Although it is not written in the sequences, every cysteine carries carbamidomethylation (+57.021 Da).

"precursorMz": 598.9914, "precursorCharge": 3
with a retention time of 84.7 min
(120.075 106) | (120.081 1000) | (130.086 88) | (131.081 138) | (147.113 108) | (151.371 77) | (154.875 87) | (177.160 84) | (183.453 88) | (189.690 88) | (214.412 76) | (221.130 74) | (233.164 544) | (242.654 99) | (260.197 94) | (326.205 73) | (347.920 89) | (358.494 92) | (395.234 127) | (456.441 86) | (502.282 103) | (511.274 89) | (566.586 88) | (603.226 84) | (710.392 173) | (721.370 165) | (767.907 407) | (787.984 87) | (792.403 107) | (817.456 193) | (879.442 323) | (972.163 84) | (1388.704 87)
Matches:
1. FLDARTLVSASTDSALK (prob. 99%)
PTMs: none
Calculated mass: 1793.9523 Da
Precursor error: +0.0 ppm
Explained intensity: 63%
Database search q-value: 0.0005
Precursor neutral mass: 1793.952 Da
Order not shown by the fragments: F1-L2, A4-L7, S11-A15
Assignments: 120.081 is F immonium | 130.086 is y1-NH3 | 147.113 is y1 | 233.164 is a2 | 260.197 is y2 | 502.282 is b9²⁺ | 710.392 is y14²⁺ | 721.370 is y7 | 767.907 is y15²⁺ | 792.403 is y8 | 817.456 is b7 | 879.442 is y9

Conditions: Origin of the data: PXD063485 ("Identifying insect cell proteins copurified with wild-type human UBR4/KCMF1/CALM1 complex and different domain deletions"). The sample derives from Trichoplusia ni. Conditions of this sample: strain: High Five cells; material: purified recombinant human UBR4/KCMF1/CALM1 complex with copurified insect proteins; extract: HisTrap affinity and size-exclusion purification. Digest: trypsin. Spectra were recorded on Orbitrap Exploris 480 using HCD fragmentation.